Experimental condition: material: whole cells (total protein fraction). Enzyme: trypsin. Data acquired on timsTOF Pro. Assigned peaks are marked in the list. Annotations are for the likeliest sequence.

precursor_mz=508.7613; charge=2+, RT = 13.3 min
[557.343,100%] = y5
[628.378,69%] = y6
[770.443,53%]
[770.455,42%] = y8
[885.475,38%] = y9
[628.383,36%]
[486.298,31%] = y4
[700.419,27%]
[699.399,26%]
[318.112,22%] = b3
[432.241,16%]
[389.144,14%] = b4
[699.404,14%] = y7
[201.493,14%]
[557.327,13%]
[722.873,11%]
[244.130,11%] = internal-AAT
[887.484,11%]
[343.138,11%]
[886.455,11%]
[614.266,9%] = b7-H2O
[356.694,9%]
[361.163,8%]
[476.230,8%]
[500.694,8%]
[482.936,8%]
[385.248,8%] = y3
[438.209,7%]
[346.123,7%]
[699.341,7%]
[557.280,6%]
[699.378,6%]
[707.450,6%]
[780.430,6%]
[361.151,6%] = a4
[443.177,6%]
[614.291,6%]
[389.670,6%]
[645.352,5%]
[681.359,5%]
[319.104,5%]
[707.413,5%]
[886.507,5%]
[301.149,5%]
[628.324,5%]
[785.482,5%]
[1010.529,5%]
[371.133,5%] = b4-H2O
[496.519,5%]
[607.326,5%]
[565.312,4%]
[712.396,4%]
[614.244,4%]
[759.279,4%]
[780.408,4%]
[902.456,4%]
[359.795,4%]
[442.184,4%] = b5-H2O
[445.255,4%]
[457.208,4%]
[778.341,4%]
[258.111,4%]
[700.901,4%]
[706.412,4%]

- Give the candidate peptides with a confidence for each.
  MDAAAATLPR
ID confidence: 0.99
Lower-ranked matches: -

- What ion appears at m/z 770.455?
  Peak at m/z 770.455, assigned y8: the last 8 residues (AAAATLPR), charge 1+.

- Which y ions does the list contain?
  y3, y4, y5, y6, y7, y8 and y9.

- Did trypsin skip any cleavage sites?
  No missed sites.

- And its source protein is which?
  Octaprenyl diphosphate synthase (CCNA_02198, A0A0H3C986), residues 1 to 10.